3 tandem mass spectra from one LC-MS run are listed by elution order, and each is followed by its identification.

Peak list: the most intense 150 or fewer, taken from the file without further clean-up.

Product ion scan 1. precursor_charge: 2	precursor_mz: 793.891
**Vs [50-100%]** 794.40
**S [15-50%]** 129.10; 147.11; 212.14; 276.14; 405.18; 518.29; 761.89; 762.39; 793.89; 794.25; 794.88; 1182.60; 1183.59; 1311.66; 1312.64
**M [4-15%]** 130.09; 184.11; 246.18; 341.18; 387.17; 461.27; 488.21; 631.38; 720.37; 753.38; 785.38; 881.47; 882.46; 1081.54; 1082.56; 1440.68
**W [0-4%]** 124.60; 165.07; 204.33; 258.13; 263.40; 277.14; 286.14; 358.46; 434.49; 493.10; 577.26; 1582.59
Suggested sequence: M[+15.9949]KETAESYIGSQVK
Reliability: high
Ion assignments: y1 +K at 147.11 | y2 +V at 246.18 | y4 +SQ at 461.27 | y5 +G at 518.29 | y6 +I at 631.38 | y8 +SY at 881.47 | y10 +AE at 1081.54 | y11 +T at 1182.60 | y12 +E at 1311.66 | y13(2+) +K at 720.37 | b2 +M[+15.9949]K at 276.14 | b3 +E at 405.18 | b5 +TA at 577.26 | b13 at 1440.68 | y1-H2O at 129.10 | y1-NH3 at 130.09 | b2-CH4SO at 212.14 | b2-H2O at 258.13 | b3-CH4SO at 341.18 | b3-H2O at 387.17 | b4-H2O at 488.21 | parent-CH4SO(2+) at 761.89 | parent-NH3(2+) at 785.38 | parent(2+) at 793.89 | b2 M+1 at 277.14 | parent-CH4SO(2+) M+1 at 762.39

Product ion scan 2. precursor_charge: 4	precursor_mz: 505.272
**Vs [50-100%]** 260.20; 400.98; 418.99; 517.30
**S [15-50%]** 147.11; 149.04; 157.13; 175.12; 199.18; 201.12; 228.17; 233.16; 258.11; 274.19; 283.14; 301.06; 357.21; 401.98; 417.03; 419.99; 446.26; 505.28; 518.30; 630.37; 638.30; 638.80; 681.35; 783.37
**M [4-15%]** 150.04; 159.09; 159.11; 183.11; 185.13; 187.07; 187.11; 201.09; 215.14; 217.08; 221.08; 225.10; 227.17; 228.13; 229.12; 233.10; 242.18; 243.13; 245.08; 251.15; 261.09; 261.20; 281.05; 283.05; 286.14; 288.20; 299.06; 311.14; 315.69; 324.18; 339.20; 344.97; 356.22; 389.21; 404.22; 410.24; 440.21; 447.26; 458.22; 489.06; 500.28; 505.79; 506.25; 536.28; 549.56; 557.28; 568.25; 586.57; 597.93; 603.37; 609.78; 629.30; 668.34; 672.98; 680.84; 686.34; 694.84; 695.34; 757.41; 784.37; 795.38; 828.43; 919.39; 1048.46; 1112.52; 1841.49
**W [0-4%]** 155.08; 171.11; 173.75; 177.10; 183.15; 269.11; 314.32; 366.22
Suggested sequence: VKEITYMHSEGILAGELK
Reliability: high
Ion assignments: y1 +K at 147.11 | y2 +L at 260.20 | y4 +GE at 446.26 | y5 +A at 517.30 | y6 +L at 630.37 | y6(2+) at 315.69 | b2 +VK at 228.17 | b3 +E at 357.21 | b11(2+) at 638.30 | b12(2+) +I at 694.84 | y2-H2O at 242.18 | b3-H2O at 339.20 | b11-H2O(2+) at 629.30 | b12-NH3(2+) at 686.34 | internal AGE at 258.11 | y2 M+1 at 261.20 | y4 M+1 at 447.26 | y5 M+1 at 518.30 | b11(2+) M+1 at 638.80 | b12(2+) M+1 at 695.34

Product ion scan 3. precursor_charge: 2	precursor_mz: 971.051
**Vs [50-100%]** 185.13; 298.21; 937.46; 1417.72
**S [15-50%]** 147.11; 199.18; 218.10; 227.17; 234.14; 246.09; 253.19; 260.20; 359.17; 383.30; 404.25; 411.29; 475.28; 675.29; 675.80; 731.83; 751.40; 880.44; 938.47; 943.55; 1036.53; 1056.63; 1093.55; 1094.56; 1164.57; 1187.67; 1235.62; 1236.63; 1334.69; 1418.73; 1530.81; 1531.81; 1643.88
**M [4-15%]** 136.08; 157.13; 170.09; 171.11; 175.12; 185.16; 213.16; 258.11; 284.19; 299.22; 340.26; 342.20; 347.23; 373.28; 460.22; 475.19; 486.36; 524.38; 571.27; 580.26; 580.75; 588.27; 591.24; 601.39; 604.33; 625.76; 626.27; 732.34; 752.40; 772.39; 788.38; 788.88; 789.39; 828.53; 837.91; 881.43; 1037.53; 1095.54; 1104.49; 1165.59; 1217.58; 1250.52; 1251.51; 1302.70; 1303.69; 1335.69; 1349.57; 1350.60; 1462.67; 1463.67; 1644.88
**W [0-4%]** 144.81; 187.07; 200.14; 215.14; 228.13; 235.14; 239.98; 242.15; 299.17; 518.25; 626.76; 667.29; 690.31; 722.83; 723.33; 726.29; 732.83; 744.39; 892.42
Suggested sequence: IAIIIDDMIDNLDLLLK
Reliability: high
Ion assignments: y1 +K at 147.11 | y2 +L at 260.20 | y3 +L at 373.28 | y4 +L at 486.36 | y5 +D at 601.39 | y8 +DNL at 943.55 | y9 +I at 1056.63 | y10 +M at 1187.67 | y11 +D at 1302.70 | y12 +D at 1417.72 | y13 +I at 1530.81 | y14 +I at 1643.88 | b2 +IA at 185.13 | b3 +I at 298.21 | b4 +I at 411.29 | b5 +I at 524.38 | a2 at 157.13 | a4 at 383.30 | internal III at 340.26 | internal IID at 342.20 | internal IDDM at 475.19 | b3 M+1 at 299.22 | y12 M+1 at 1418.73 | y13 M+1 at 1531.81 | y14 M+1 at 1644.88

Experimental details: Biological source: Trichoplax sp. H2. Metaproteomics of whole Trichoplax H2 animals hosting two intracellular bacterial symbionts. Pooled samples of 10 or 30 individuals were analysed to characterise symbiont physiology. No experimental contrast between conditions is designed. Sample details: material: whole animals. The peptides come from proteins digested with trypsin. Tandem mass spectra were obtained on Q Exactive by means of HCD fragmentation.